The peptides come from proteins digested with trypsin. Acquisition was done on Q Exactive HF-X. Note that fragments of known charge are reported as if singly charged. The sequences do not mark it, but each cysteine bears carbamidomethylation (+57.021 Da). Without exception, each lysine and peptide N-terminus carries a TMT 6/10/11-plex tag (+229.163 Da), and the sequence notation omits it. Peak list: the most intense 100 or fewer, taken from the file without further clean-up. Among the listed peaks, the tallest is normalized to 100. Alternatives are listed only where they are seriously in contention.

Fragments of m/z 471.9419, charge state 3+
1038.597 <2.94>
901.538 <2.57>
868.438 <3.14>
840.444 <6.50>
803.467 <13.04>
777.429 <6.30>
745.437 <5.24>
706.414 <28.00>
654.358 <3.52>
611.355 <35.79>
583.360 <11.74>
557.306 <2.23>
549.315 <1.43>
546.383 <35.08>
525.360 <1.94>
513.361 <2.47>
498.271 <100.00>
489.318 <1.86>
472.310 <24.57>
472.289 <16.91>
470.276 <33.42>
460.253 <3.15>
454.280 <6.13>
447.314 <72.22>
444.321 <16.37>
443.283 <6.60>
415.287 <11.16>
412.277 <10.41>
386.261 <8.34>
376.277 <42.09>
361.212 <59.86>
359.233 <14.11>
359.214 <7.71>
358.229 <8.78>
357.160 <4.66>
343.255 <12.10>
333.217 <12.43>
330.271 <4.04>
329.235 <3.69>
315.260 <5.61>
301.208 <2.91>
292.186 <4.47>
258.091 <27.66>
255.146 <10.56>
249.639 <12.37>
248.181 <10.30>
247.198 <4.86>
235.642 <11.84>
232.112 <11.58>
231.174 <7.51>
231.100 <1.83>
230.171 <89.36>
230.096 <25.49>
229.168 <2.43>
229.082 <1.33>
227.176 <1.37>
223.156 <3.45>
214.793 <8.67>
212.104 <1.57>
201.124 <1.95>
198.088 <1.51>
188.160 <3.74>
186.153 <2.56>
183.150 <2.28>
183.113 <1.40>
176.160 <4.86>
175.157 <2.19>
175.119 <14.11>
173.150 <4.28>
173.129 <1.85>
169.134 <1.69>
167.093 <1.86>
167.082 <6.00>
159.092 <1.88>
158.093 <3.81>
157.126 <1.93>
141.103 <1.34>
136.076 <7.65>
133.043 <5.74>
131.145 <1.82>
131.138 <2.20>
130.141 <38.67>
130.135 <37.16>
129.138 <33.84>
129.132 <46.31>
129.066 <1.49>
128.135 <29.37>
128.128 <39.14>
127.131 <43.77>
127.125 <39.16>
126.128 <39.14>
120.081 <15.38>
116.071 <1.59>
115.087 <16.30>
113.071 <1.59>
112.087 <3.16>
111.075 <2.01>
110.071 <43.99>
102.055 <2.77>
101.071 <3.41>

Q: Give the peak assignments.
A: 376.277: y1, 447.314: y2, 546.383: y3, 706.414: y4, 803.467: y5, 361.212: b1, 498.271: b2, 249.639: b2^2+, 611.355: b3, 868.438: b5, 333.217: a1, 470.276: a2, 583.360: a3, 840.444: a5, 230.096: int(PC-CO), 258.091: int(PC), 357.160: int(PCV), 110.071: imm H, 133.043: imm C(cam), 230.171: cleaved tag, 126.128: reporter, 127.125: reporter, 127.131: reporter, 128.128: reporter, 128.135: reporter, 129.132: reporter, 129.138: reporter, 130.135: reporter, 130.141: reporter, 131.138: reporter, 131.145: reporter, 111.075: imm H isotope, 231.100: int(PC-CO) isotope, 231.174: cleaved tag isotope

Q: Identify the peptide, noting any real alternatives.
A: MHLPCVAK [confident, 99%]

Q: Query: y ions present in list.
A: y1, y2, y3, y4 and y5.

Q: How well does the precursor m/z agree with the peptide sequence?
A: The deviation from the calculated m/z of 471.9419 is +0.1 ppm.